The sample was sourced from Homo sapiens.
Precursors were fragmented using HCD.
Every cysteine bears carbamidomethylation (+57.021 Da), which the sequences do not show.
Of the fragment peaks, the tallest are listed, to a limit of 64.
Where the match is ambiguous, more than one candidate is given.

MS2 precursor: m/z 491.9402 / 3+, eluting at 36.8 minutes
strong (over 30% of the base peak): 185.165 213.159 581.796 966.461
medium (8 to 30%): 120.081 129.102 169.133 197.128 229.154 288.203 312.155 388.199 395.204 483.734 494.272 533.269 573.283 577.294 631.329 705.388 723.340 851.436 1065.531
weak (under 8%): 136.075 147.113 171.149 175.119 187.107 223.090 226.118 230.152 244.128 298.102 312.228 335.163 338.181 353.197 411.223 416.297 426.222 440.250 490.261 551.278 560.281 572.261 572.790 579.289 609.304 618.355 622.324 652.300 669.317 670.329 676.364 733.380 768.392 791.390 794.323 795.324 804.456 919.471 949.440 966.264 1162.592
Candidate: LVVPVDKNDVGYR
How sure: 0.99
Modified residues: none | Molecular formula: C66H108N18O20 | Monoisotopic mass: 1472.7987 Da | Error: +0.0 ppm | Intensity explained: 77% | Bonds covered: 11 of 12 | Protein match: Histone PARylation factor 1 (HPF1, Q9NWY4) | Location: 227-239 | Protein's organism: Homo sapiens | Measured neutral mass: 1472.799 Da | Order not fixed by the main ion series: L1-V2
Annotated peaks:
ion	m/z
y10++	581.796
a2+	185.165
b2+	213.159
y8+	966.461
y4+	494.272
int VP-CO	169.133
y6+	723.340
y11++	631.329
y10+++	388.199
y7+	851.436
y3+	395.204
y9++	533.269
y8++	483.734
int VP	197.128
y9+	1065.531
int PVD	312.155
y10-NH3++	573.283
y1+	175.119
y5+	609.304
int PVDKND	669.317
y10+	1162.592
y7++	426.222
y10-H2O++	572.790
int DK	244.128
int PVDK	440.250
imm(Y)	136.075
b3+	312.228
y8-NH3+	949.440
y11-H2O++	622.324
int VPVD	411.223
y2+	338.181